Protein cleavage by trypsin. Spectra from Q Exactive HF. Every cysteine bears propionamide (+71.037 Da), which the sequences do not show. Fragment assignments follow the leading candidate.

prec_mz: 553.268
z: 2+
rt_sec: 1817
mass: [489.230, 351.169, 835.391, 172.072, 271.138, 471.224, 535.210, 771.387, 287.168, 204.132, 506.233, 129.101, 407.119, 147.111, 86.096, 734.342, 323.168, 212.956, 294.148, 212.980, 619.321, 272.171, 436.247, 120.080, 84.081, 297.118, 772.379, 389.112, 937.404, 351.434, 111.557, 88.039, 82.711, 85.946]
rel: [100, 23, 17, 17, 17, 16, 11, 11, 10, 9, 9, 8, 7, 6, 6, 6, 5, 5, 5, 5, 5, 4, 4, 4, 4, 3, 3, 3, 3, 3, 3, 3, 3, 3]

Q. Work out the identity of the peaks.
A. imm L/I (86.096), imm D (88.039), b2 (172.072), b3 (271.138), y2 (272.171), y4 (506.233), y5 (619.321), y6 (734.342), y7 (835.391)

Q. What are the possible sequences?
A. {"NGVTDLSM[Oxidation]PR": "99%"}

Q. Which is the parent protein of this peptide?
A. ADP-ribose glycohydrolase OARD1 (OARD1, Q1LZ74), residues 110 to 119.

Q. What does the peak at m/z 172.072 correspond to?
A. m/z 172.072 is b2: the first 2 residues (NG), charge 1+.

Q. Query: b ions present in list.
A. b2 and b3.

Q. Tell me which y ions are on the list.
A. y2, y4, y5, y6 and y7.